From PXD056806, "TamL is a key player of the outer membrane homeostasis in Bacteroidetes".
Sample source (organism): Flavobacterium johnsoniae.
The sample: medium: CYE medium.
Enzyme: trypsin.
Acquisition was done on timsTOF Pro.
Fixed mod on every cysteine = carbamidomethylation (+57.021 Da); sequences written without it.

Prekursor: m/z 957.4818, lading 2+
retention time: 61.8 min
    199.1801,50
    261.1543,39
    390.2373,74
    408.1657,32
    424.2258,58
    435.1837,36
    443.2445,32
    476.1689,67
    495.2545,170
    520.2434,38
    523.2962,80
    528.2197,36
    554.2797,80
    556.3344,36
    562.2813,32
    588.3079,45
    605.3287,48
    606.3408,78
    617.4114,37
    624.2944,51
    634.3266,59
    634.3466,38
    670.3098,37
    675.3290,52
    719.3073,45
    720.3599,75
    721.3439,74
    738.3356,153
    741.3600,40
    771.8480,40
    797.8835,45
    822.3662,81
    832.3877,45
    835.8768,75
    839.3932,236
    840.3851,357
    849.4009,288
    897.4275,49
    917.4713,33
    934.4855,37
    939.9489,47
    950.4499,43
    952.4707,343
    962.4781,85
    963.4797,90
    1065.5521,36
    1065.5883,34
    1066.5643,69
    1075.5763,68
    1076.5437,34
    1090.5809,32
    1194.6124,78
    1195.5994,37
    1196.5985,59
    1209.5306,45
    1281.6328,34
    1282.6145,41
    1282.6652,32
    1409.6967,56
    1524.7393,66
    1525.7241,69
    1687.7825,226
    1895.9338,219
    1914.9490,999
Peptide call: LIYDQSELITNEANYK (99%)
Calculated mass: 1912.9418 Da
Precursor error: +3.8 ppm
Matched intensity: 43%
Cleavages seen: 12 of 15
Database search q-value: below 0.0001
Precursor neutral mass: 1912.949 Da
Order not shown by the fragments: N14-K16
What each peak is:
    199.1801,50 "a(2)+"
    261.1543,39 "n/a"
    390.2373,74 "b(3)+"
    408.1657,32 "n/a"
    424.2258,58 "y(3)+"
    435.1837,36 "n/a"
    443.2445,32 "n/a"
    476.1689,67 "n/a"
    495.2545,170 "y(4)+"
    520.2434,38 "int IYDQ"
    523.2962,80 "n/a"
    528.2197,36 "n/a"
    554.2797,80 "n/a"
    556.3344,36 "n/a"
    562.2813,32 "n/a"
    588.3079,45 "n/a"
    605.3287,48 "n/a"
    606.3408,78 "n/a"
    617.4114,37 "n/a"
    624.2944,51 "y(5)+"
    634.3266,59 "n/a"
    634.3466,38 "n/a"
    670.3098,37 "n/a"
    675.3290,52 "n/a"
    719.3073,45 "n/a"
    720.3599,75 "b(6)+"
    721.3439,74 "n/a"
    738.3356,153 "y(6)+"
    741.3600,40 "n/a"
    771.8480,40 "n/a"
    797.8835,45 "n/a"
    822.3662,81 "y(7)-NH3+"
    832.3877,45 "b(7)-NH3+"
    835.8768,75 "y(14)-NH3++"
    839.3932,236 "y(7)+"
    840.3851,357 "n/a"
    849.4009,288 "b(7)+"
    897.4275,49 "n/a"
    917.4713,33 "n/a"
    934.4855,37 "a(8)+"
    939.9489,47 "n/a"
    950.4499,43 "n/a"
    952.4707,343 "y(8)+"
    962.4781,85 "b(8)+"
    963.4797,90 "b(8)+ isotope"
    1065.5521,36 "y(9)+"
    1065.5883,34 "n/a"
    1066.5643,69 "n/a"
    1075.5763,68 "b(9)+"
    1076.5437,34 "n/a"
    1090.5809,32 "n/a"
    1194.6124,78 "y(10)+"
    1195.5994,37 "n/a"
    1196.5985,59 "n/a"
    1209.5306,45 "n/a"
    1281.6328,34 "y(11)+"
    1282.6145,41 "n/a"
    1282.6652,32 "n/a"
    1409.6967,56 "y(12)+"
    1524.7393,66 "y(13)+"
    1525.7241,69 "n/a"
    1687.7825,226 "y(14)+"
    1895.9338,219 "n/a"
    1914.9490,999 "n/a"